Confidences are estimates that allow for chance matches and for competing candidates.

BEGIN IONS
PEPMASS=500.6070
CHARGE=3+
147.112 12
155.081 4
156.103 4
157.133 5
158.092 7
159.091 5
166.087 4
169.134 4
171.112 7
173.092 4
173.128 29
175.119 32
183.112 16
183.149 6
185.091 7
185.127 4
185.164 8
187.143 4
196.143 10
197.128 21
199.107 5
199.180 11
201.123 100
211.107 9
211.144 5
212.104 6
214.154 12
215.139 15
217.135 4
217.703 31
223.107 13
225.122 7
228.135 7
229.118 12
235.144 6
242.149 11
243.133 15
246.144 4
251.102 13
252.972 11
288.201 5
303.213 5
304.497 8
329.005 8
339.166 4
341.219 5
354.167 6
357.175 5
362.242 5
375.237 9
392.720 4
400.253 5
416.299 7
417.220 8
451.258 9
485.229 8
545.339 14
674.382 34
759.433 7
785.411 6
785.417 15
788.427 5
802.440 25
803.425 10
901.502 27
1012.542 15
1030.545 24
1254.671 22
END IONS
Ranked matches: {"DLQIEVQEELKR": "99%"}
Modified residues: none; Calculated monoisotopic mass: 1498.7991 Da; Error: +0.0 ppm; Source protein: Nucleosome-remodeling factor subunit BPTF (BPTF, Q12830); Protein positions: 2762-2773; Protein's organism: Homo sapiens; Order not shown by the fragments: D1-L2
Peak identities: 158.092 (y1-NH3); 175.119 (y1); 201.123 (a2); 211.107 (b2-H2O); 214.154 (int. LQ-CO); 215.139 (int. IE-CO); 225.122 (int. IE-H2O); 228.135 (int. VQ); 229.118 (b2); 242.149 (int. LQ); 243.133 (int. IE); 303.213 (y2); 339.166 (b3-H2O); 357.175 (b3); 392.720 (y6-H2O(2+)); 416.299 (y3); 451.258 (y7(2+)); 545.339 (y4); 674.382 (y5); 785.417 (y6-NH3); 802.440 (y6); 901.502 (y7); 1012.542 (y8-H2O); 1030.545 (y8); 1254.671 (y10-NH3)

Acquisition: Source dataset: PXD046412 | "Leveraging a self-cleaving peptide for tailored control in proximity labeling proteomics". The specimen is from Homo sapiens. Recorded for this sample: material: cells; extract: streptavidin pull-down of biotinylated proteins. Proteins were digested with trypsin. Mass spectrometer used: Q Exactive HF. Fragment peaks have been charge-reduced to 1+ wherever their charge could be determined.